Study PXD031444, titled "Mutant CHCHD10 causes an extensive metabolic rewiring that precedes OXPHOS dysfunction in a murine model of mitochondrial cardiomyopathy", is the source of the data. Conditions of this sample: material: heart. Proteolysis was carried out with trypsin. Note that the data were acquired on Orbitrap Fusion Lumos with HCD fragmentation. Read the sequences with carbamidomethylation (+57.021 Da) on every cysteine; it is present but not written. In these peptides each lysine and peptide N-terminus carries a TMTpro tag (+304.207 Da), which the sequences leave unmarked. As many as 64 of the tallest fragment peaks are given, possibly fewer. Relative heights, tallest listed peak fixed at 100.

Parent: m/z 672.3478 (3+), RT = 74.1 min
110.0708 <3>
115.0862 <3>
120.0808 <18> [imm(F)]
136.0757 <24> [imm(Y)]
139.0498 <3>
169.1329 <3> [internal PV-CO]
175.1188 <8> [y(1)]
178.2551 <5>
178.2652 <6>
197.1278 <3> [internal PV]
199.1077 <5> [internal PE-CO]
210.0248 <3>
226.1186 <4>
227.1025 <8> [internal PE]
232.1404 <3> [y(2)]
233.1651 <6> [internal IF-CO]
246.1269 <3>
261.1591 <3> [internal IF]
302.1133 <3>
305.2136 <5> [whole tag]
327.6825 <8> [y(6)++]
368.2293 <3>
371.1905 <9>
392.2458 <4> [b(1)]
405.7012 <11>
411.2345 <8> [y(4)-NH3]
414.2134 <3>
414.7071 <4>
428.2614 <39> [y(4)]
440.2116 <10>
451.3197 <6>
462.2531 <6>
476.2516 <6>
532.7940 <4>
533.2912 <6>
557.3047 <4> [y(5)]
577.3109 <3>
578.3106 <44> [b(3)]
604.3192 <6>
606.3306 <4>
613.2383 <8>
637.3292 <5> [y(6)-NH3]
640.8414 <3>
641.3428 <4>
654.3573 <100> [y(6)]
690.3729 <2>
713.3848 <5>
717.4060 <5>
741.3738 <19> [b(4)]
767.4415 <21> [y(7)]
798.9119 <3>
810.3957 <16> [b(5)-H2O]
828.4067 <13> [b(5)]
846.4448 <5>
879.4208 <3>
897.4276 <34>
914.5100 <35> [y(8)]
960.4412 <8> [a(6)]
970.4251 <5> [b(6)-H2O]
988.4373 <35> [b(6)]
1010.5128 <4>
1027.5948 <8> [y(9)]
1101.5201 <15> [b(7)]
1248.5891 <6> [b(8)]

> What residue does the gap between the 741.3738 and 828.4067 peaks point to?
A difference of 87.0329 is observed; it matches serine (S), residue mass 87.0320.

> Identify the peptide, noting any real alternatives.
SGEYSCIFLPEPVGR [0.99]